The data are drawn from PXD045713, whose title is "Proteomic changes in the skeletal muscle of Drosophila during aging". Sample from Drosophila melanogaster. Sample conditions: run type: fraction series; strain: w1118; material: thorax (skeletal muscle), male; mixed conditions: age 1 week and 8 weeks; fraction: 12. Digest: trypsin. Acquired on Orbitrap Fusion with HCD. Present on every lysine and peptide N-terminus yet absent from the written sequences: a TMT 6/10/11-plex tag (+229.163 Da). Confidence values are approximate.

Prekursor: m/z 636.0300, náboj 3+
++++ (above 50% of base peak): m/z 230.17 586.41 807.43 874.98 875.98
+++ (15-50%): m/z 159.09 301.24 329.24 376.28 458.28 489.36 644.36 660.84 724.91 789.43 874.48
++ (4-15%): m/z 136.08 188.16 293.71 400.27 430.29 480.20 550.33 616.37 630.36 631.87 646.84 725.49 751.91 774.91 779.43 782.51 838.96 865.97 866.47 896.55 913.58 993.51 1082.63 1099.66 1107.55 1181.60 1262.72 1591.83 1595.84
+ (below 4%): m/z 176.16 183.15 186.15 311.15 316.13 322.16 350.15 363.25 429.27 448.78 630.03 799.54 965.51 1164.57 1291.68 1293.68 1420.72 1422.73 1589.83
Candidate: VEWYWNGRPLK [99%]
Mods: only the fixed ones
Elemental formula: C86[13C]8H138N20[15N]2O20
Precursor mass error: +0.8 ppm
Matched intensity: 69%
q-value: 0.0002
Observed mass: 1905.068 Da
Fragment annotation: [(136.08, "Imm-Y"), (159.09, "Imm-W"), (230.17, "cleaved tag"), (293.71, "y3++"), (301.24, "a1"), (316.13, "internal-EW"), (322.16, "internal-WY-CO"), (329.24, "b1"), (350.15, "internal-WY"), (363.25, "y4-NH3++"), (376.28, "y1"), (400.27, "y5++"), (430.29, "a2"), (448.78, "y6-NH3++"), (458.28, "b2"), (489.36, "y2"), (550.33, "y7++"), (586.41, "y3"), (616.37, "a3"), (630.03, "precursor-H2O+++"), (630.36, "precursor-NH3+++"), (631.87, "y8++"), (644.36, "b3"), (660.84, "b8++"), (724.91, "y9++"), (725.49, "y4-NH3"), (779.43, "a4"), (782.51, "y5-NH3"), (789.43, "y10++"), (799.54, "y5"), (807.43, "b4"), (896.55, "y6-NH3"), (913.58, "y6"), (965.51, "a5"), (993.51, "b5"), (1082.63, "y7-NH3"), (1099.66, "y7"), (1107.55, "b6"), (1164.57, "b7"), (1262.72, "y8")]